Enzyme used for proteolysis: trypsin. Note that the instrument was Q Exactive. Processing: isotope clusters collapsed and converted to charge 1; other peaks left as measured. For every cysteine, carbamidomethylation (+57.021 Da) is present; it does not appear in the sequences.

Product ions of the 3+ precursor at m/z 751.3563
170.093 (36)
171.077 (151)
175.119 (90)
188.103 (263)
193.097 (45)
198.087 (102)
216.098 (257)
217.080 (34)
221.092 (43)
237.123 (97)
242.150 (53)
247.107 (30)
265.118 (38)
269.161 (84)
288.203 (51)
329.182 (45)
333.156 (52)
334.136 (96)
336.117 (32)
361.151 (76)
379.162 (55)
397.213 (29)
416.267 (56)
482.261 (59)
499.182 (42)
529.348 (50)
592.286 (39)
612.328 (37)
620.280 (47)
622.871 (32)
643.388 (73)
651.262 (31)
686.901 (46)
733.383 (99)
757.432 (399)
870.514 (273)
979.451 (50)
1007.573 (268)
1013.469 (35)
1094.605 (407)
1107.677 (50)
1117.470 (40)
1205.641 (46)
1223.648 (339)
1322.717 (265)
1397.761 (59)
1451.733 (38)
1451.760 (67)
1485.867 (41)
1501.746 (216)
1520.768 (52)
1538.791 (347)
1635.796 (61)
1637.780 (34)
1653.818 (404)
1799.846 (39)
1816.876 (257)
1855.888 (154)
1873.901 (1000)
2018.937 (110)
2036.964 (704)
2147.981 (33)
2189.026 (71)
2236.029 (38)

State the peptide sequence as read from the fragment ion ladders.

Precursor at m/z 751.3563 and 3+, hence neutral mass 2251.047 Da.

y fragments, read from the C-terminus, starting with one water and one proton (19.018):
y1 175.119: +156.101 = R
y2 288.203: +113.084 = L/I
y4 529.348: +241.145 = a gap that could be L/I + Q
y5 643.388: +114.040 = N
y6 757.432: +114.044 = N
y7 870.514: +113.082 = L/I
y8 1007.573: +137.059 = H
y9 1094.605: +87.032 = S
y10 1223.648: +129.043 = E
y11 1322.717: +99.069 = V
y12 1451.760: +129.043 = E
y13 1538.791: +87.031 = S
y14 1653.818: +115.027 = D
y15 1816.876: +163.058 = Y
y16 1873.901: +57.025 = G
y17 2036.964: +163.063 = Y
From the final y ion to the whole peptide (MH+): 215.09 = a gap that could be N + T, or Q + S

Starting from a proton (1.007), the b series reads from the N-terminus:
b2 216.098: +215.091 = a gap that could be N + T, or Q + S
b3 379.162: +163.064 = Y

The steps fix (215.091 Da)YGYDSEVESHLNN(241.145 Da)LR, where a mass stands for residues that they leave open. Read L as L or I.

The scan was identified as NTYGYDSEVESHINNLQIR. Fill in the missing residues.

215.091 = NT (calculated 215.091)
241.145 = LQ (calculated 241.143)
Total: 2251.051 Da calculated, 2251.047 Da from the precursor.

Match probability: 99%
Identified fragments: 175.119: y1, 188.103: a2, 193.097: int YG-28, 198.087: b2-18, 216.098: b2, 217.080: int SE, 221.092: int YG, 237.123: int TY-28, 242.150: int LQ, 247.107: int TY-18, 265.118: int TY, 288.203: y2, 336.117: int GYD, 361.151: b3-18, 379.162: b3, 499.182: int YGYD, 529.348: y4, 612.328: y10^2+, 643.388: y5, 757.432: y6, 870.514: y7, 1007.573: y8, 1094.605: y9, 1205.641: y10-18, 1223.648: y10, 1322.717: y11, 1451.760: y12, 1520.768: y13-18, 1538.791: y13, 1635.796: y14-18, 1653.818: y14, 1799.846: y15-17, 1816.876: y15, 1855.888: y16-18, 1873.901: y16, 2036.964: y17